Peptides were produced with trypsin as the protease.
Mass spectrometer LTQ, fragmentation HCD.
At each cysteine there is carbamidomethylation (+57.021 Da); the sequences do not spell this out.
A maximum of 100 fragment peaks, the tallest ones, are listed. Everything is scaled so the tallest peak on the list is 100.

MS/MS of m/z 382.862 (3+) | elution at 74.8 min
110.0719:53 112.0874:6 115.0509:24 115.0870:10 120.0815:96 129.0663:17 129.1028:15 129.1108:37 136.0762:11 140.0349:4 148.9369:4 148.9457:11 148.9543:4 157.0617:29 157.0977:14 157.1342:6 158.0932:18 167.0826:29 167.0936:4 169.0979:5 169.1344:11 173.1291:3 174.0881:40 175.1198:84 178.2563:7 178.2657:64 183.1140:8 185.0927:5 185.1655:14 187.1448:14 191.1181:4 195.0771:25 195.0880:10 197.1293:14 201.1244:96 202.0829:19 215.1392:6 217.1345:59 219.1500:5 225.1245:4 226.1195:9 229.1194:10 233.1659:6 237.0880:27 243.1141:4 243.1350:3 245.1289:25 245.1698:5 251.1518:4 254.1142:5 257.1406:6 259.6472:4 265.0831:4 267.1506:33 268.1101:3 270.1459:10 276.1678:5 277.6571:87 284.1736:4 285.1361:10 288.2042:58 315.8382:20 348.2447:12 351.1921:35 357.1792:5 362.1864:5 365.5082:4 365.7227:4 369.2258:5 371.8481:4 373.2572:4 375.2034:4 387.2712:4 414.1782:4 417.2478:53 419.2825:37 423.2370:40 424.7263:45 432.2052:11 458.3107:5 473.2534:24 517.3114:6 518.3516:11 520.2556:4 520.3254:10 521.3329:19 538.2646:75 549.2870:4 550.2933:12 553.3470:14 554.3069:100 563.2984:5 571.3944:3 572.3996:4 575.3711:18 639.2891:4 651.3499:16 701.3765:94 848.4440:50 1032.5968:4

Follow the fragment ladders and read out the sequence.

The precursor at m/z 382.862 with charge 3+ has a neutral mass of 1145.564 Da.

For the y series, read from the C-terminus and start from water plus a proton (19.018):
y1 175.1198: +156.1020 = R
y2 288.2042: +113.0844 = L/I
y3 417.2478: +129.0436 = E
y4 554.3069: +137.0591 = H
y5 701.3765: +147.0696 = F
y6 848.4440: +147.0675 = F
Taking the last y ion from MH+ leaves 298.13 = a gap (residues unknown)

From these steps alone: {298.13}FFHELR. L is written for L/I.

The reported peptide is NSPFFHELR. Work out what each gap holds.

- NSP: calculated 298.128, observed 298.13
The peptide's calculated mass is 1145.562 Da.

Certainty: very high
Fragment matches:
110.0719 H immonium
112.0874 R-NH3 immonium
120.0815 F immonium
157.0977 int. SP-CO
158.0932 y1-NH3
167.0826 int. SP-H2O
174.0881 a2
175.1198 y1
185.0927 int. SP
202.0829 b2
215.1392 int. EL-CO
217.1345 int. PF-CO
225.1245 int. EL-H2O
243.1350 int. EL
245.1289 int. PF
257.1406 int. FH-CO
277.6571 y4(2+)
285.1361 int. FH
288.2042 y2
315.8382 y7(3+)
351.1921 y5(2+)
414.1782 int. FHE
417.2478 y3
424.7263 y6(2+)
432.2052 int. FFH
473.2534 y7(2+)
554.3069 y4
701.3765 y5
848.4440 y6